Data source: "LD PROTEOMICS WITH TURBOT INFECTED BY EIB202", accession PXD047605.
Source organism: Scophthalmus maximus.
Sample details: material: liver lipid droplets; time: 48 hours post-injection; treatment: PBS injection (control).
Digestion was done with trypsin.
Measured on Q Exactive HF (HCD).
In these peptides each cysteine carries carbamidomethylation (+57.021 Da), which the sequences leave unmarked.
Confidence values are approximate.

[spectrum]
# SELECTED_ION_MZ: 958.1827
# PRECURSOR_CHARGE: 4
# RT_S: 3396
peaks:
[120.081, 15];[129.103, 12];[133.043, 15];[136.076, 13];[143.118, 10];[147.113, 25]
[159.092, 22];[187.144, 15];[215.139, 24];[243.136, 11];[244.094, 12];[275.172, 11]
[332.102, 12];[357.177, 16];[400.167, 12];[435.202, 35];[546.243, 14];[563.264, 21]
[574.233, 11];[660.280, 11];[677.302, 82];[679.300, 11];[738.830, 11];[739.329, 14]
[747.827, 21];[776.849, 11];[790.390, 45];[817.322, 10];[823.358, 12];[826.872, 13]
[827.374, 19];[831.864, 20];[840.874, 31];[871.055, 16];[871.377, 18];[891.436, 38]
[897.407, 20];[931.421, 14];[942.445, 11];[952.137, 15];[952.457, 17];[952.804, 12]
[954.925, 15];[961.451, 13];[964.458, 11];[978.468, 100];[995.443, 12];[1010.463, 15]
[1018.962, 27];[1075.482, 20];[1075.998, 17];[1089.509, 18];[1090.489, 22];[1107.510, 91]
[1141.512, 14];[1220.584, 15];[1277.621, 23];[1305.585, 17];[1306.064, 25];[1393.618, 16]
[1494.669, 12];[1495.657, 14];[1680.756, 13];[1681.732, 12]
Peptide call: ITTM[Oxidation]TEYGHGTGQTWIDQIECNGLESTLNQCQK (prob. 99%)
Molecular formula: C159H249N45O59S3 | Theoretical neutral mass: 3828.7029 Da | Mass error: -0.3 ppm | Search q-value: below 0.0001 | Observed mass: 3828.702 Da
Annotation:
147.113: y1+
275.172: y2+
435.202: y3+
563.264: y4+
677.302: y5+
790.390: y6+
891.436: y7+
978.468: y8+
1107.510: y9+
1220.584: y10+
1277.621: y11+
961.451: y16++
215.139: b2+
1393.618: b13+
1494.669: b14+
747.827: b14++
1680.756: b15+
840.874: b15++
897.407: b16++
954.925: b17++
1018.962: b18++
1075.482: b19++
1305.585: b23++
129.103: y1-H2O+
546.243: y4-NH3+
660.280: y5-NH3+
1089.509: y9-H2O+
1090.489: y9-NH3+
738.830: b14-H2O++
739.329: b14-NH3++
831.864: b15-H2O++
187.144: a2+
243.136: internal-IE
244.094: internal-DQ
332.102: internal-CNG
357.177: internal-IDQ
133.043: immonium C(cam)
136.076: immonium Y
159.092: immonium W